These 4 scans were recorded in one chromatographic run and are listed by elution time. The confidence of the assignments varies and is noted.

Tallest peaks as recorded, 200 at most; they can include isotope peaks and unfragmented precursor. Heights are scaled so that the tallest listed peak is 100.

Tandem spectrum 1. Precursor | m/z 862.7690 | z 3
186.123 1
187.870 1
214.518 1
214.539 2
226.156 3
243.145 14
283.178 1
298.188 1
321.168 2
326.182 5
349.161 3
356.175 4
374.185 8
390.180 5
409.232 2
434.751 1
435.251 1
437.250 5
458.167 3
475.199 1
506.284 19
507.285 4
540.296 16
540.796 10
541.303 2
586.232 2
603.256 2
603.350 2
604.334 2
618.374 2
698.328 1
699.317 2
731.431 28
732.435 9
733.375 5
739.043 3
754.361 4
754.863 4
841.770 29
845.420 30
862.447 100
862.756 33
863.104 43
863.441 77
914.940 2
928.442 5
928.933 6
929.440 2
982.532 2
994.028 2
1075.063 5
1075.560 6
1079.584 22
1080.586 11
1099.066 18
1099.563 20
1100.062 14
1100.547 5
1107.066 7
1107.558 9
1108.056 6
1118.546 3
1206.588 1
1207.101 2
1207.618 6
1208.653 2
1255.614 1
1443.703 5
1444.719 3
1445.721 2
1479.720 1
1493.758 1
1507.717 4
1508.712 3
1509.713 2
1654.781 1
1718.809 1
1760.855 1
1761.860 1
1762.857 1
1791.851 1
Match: GGKM(+15.99)PGGPKPGGGPGMGAPGGHPKPPHR
Confidence: 70%
Also possible: GGKMPGGPKPGGGPGM(+15.99)GAPGGHPKPPHR (15%); something else (15%)
The doubt is over which residue is modified.
Assigned peaks (first sequence): 409.232 y3, 506.284 y4, 731.431 y6, 434.751 y7 2+, 982.532 y9, 1079.584 y10, 540.296 y10 2+, 1099.066 y24 2+, 243.145 b3, 390.180 b4, 698.328 b8, 1507.717 b18, 754.361 b18 2+, 1718.809 b21, 928.442 b22 2+, 1206.588 b27 2+, 326.182 b4-CH4SO, 1479.720 a18, 186.123 internal GK, 226.156 internal PK, 283.178 internal GPK, 349.161 internal PGGH, 437.250 internal PGGPK, 435.251 y7 2+ isotope, 507.285 y4 isotope, 540.796 y10 2+ isotope, 541.303 y10 2+ 2nd isotope, 732.435 y6 isotope, 754.863 b18 2+ isotope, 1080.586 y10 isotope, 1099.563 y24 2+ isotope, 1100.062 y24 2+ 2nd isotope, 1508.712 b18 isotope, 1509.713 b18 2nd isotope

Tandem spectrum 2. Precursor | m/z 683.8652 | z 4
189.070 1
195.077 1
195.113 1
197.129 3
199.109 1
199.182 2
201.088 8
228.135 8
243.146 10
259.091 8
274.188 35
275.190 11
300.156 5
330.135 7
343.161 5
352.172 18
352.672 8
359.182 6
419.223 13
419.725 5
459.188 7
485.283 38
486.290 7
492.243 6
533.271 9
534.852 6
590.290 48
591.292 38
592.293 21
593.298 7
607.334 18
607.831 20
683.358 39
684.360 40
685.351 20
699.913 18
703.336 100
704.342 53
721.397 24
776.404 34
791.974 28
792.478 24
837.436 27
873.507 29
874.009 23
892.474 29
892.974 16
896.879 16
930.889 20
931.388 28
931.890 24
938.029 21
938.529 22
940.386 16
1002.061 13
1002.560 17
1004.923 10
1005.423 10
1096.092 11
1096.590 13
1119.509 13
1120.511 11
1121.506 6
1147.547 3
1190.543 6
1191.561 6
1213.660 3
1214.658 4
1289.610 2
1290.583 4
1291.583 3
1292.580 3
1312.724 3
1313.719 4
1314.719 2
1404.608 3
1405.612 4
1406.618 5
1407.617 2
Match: VAEELGMQEYAITNDKTKRPVALR
Confidence: 90%
Also possible: nothing close
Assigned peaks: 534.852 y9 2+, 699.913 y12 2+, 791.974 y14 2+, 873.507 y15 2+, 938.029 y16 2+, 1002.061 y17 2+, 1096.092 y19 2+, 300.156 b3, 792.478 y14 2+ isotope, 874.009 y15 2+ isotope, 938.529 y16 2+ isotope, 1002.560 y17 2+ isotope, 1096.590 y19 2+ isotope

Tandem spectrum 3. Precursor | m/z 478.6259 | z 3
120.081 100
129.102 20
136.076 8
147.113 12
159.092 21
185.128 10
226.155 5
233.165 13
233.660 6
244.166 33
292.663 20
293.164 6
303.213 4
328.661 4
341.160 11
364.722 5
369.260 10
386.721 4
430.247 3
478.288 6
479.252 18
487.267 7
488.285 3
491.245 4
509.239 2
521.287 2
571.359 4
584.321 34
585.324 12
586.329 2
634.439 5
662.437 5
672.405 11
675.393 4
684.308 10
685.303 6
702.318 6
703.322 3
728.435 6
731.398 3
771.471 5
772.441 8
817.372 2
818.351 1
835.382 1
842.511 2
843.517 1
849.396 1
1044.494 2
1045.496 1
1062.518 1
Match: IRVPPVPPNVAFK
Confidence: 90%
Also possible: nothing close
Assigned peaks: 147.113 y1, 772.441 y7, 386.721 y7 2+, 369.260 b3, 233.660 b4 2+, 662.437 b6, 129.102 y1-H2O, 634.439 a6, 488.285 internal PPVPP, 120.081 imm. F
Looks chimeric with: KWDNGTFPGWPK [z=3] - 244.166 y2, 430.247 y3, 487.267 y4, 584.321 y5, 702.318 b6

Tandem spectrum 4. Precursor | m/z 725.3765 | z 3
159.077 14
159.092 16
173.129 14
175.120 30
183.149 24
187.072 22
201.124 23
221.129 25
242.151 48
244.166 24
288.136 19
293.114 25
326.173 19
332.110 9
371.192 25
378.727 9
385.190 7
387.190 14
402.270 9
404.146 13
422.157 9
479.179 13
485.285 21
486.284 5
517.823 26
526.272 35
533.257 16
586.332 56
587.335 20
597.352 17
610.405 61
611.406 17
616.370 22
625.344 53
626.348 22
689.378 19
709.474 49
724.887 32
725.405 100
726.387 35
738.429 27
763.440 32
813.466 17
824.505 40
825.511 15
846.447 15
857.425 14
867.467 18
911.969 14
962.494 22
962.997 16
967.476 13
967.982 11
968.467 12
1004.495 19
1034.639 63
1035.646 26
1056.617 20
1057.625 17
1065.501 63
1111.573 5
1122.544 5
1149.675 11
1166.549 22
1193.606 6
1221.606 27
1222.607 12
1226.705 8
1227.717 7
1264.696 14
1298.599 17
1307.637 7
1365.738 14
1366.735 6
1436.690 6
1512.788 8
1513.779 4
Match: RSGPQVIENDSDLFVDLAAK
Confidence: 90%
Also possible: nothing close
Assigned peaks: 402.270 y4, 616.370 y6, 763.440 y7, 1193.606 y11, 1307.637 y12, 1436.690 y13, 526.272 b5, 625.344 b6, 738.429 b7, 867.467 b8, 1298.599 b12, 201.124 y2-NH3, 1166.549 b11-NH3, 597.352 a6, 371.192 internal DLAA, 626.348 b6 isotope

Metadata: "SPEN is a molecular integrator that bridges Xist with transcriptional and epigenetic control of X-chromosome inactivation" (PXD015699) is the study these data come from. Taxon: Mus musculus. Conditions of this sample: material: nuclear extract; extract: GFP-trap immunoprecipitate. Digestion: trypsin. Fragmentation by HCD; spectra measured on Q Exactive HF-X.